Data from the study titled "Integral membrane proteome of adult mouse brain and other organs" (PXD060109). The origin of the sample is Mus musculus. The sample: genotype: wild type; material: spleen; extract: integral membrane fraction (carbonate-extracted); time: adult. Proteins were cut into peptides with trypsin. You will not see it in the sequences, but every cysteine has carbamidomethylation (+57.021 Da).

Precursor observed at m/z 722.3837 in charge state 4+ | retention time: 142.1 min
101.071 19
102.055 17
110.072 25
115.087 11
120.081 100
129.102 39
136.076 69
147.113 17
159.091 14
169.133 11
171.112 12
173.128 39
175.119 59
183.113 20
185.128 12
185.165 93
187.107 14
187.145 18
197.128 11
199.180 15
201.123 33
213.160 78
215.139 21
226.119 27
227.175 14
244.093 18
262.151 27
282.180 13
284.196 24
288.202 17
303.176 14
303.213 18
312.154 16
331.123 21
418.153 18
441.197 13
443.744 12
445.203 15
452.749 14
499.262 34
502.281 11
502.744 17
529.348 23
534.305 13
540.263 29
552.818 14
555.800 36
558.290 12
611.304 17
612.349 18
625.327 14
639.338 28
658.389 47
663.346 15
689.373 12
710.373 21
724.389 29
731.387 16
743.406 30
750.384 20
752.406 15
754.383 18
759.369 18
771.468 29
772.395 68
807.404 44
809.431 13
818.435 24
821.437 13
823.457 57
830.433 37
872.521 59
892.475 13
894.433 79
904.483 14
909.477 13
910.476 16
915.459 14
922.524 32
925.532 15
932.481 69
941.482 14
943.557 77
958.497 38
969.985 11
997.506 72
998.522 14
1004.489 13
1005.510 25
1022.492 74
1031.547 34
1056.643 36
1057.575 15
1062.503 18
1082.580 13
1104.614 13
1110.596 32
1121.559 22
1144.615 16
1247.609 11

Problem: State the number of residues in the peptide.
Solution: Residues: 27.

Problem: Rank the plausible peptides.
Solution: VIAPVDEVVISILSSNEVQSGSEM[+15.9949]VLR - 99%

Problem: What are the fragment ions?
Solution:
101.07 → immonium Q
102.06 → immonium E
175.12 → y1
185.17 → a2
213.16 → b2
282.18 → IAP internal
284.20 → b3
288.20 → y2
312.15 → PVD internal
331.12 → SNE internal
418.15 → SSNE internal
441.20 → PVDE internal
502.74 → y9-H2O(2+)
534.31 → y4
540.26 → PVDEV internal
639.34 → PVDEVV internal
663.35 → y5
724.39 → b7
743.41 → y7-CH4SO
750.38 → y6
807.40 → y7
823.46 → b8
830.43 → y8-CH4SO
894.43 → y8
922.52 → b9
958.50 → y9-CH4SO
1004.49 → y9-H2O
1022.49 → y9
1104.61 → b11-H2O
1121.56 → y10